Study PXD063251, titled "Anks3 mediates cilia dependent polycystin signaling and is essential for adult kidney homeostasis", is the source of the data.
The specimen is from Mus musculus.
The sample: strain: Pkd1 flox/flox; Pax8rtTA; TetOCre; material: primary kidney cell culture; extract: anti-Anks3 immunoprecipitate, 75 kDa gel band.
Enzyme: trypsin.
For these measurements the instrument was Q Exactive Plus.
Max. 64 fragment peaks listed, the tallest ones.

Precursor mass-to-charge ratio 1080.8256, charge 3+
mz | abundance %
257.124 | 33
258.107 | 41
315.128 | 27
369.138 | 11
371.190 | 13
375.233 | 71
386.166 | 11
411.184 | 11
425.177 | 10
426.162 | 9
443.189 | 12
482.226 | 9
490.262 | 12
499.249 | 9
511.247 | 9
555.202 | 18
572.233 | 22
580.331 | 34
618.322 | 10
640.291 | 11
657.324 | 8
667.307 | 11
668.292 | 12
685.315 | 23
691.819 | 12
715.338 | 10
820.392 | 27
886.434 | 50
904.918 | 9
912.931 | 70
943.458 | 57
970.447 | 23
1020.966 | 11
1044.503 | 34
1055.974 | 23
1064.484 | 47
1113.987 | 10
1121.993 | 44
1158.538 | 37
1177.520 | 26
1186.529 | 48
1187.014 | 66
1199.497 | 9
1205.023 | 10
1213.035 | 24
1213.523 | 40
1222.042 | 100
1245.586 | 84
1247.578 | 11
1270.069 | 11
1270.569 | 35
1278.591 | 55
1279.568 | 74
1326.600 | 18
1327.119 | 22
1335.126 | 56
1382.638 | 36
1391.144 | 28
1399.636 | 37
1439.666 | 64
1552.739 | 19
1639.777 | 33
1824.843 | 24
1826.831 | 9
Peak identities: y24++ at 1222.04 | y12 at 1245.59 | y3 at 375.23 | y18++ at 912.93 | y14 at 1439.67 | y9 at 943.46 | y26++ at 1335.13 | y25++ at 1278.59 | y8 at 886.43 | y23++ at 1186.53 | y21++ at 1064.48 | y22++ at 1121.99 | b3 at 258.11 | y24-NH3++ at 1213.52 | y11 at 1158.54 | y27++ at 1399.64 | y13 at 1382.64 | y10 at 1044.50 | y16 at 1639.78 | int AGQ at 257.12 | y27-NH3++ at 1391.14 | y16++ at 820.39 | b4 at 315.13 | y23-H2O++ at 1177.52 | y24-H2O++ at 1213.04 | y18 at 1824.84 | y19++ at 970.45 | y21-NH3++ at 1055.97 | b7 at 685.32 | b6 at 572.23 | y15 at 1552.74 | b6-NH3 at 555.20 | y26-NH3++ at 1326.60 | int QEL at 371.19 | b7-NH3 at 668.29 | y4 at 490.26 | y13++ at 691.82 | b5 at 443.19 | y25-NH3++ at 1270.07 | b7-H2O at 667.31 | y20++ at 1020.97 | int EAGQ at 386.17 | b5-H2O at 425.18 | y5 at 618.32 | y6-NH3 at 715.34 | b5-NH3 at 426.16
Leading candidate: GEAGQELLAEDSTDGQSLGHSNTGPGNQDSLR
Match confidence: 0.99
Modifications: none
Chemical formula: C129H206N42O56
Cleavages seen: 24 of 31
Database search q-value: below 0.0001
Measured neutral mass: 3239.455 Da
Order taken from the database: G1-A3, G15-Q16, P25-N27, S30-R32